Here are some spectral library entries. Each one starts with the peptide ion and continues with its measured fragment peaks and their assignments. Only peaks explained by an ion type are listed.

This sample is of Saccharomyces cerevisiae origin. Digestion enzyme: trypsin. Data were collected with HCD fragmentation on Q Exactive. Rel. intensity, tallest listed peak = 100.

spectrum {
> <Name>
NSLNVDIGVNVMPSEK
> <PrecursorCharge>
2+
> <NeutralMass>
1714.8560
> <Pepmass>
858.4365
mz: 174.087; ab: 8; id: a2,
mz: 202.082; ab: 21; id: b2,
mz: 214.118; ab: 6; id: int(NV),
mz: 228.134; ab: 7; id: int(LN),
mz: 276.153; ab: 5; id: y2,
mz: 297.154; ab: 10; id: b3-H2O,
mz: 315.164; ab: 24; id: b3,
mz: 411.193; ab: 7; id: b4-H2O,
mz: 412.180; ab: 9; id: b4-NH3,
mz: 429.204; ab: 16; id: b4,
mz: 442.227; ab: 25; id: y4-H2O,
mz: 460.238; ab: 100; id: y4,
mz: 511.250; ab: 7; id: b5-NH3,
mz: 528.272; ab: 10; id: b5,
mz: 591.278; ab: 26; id: y5,
mz: 690.350; ab: 7; id: y6,
mz: 804.391; ab: 20; id: y7,
mz: 960.481; ab: 49; id: y9,
mz: 1073.565; ab: 29; id: y10,
mz: 1188.582; ab: 44; id: y11,
mz: 1287.670; ab: 18; id: y12,
mz: 1401.706; ab: 21; id: y13
}
Est. probability: 0.99